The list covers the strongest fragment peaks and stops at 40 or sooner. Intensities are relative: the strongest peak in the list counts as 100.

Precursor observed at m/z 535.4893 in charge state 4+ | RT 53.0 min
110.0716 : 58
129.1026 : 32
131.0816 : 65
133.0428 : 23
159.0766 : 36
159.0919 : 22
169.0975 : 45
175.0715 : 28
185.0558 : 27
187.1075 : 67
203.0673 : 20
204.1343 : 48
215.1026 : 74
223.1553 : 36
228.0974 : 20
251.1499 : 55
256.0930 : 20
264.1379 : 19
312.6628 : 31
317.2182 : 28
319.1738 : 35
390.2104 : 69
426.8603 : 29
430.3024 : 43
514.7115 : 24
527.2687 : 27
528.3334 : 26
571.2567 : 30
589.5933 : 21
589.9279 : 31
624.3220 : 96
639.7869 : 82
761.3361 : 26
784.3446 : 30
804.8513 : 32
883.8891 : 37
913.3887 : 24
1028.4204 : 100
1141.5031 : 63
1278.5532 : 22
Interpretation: VDSAGTSGWHIDEC[Carbamidomethyl]PHAGSR
Probability: 0.99
PTMs: carbamidomethylation on C14
Chemical formula: C88H131N29O32S
Calculated mass: 2137.9236 Da
Precursor error: +2.1 ppm
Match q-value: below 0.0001
Source protein: protein-tyrosine-phosphatase (HCBAA847_0976, A0AAI8MM96)
Taxon: Helicobacter cinaedi
Neutral mass: 2137.928 Da
Assigned peaks: H immonium (110.0716), SA-CO internal (131.0816), C(cam) immonium (133.0428), SA internal (159.0766), W immonium (159.0919), DS-CO internal (175.0715), DS-H2O internal (185.0558), a2+ (187.1075), DS internal (203.0673), b2+ (215.1026), HI-CO internal (223.1553), HI internal (251.1499), y5++ (264.1379), y6++ (312.6628), y3+ (319.1738), y4+ (390.2104), y11+++ (426.8603), y9++ (514.7115), y5+ (527.2687), y10++ (571.2567), y16+++ (589.5933), y16+++ M+1 (589.9279), y6+ (624.3220), y11++ (639.7869), y13++ (761.3361), y7+ (784.3446), y14++ (804.8513), y16++ (883.8891), y8+ (913.3887), y9+ (1028.4204), y10+ (1141.5031), y11+ (1278.5532)

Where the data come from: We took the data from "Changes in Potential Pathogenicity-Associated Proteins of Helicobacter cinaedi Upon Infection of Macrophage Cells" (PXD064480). Organism(s): Helicobacter cinaedi CCUG 18818 = ATCC BAA-847. Digestion: trypsin. Data acquired on Q Exactive HF.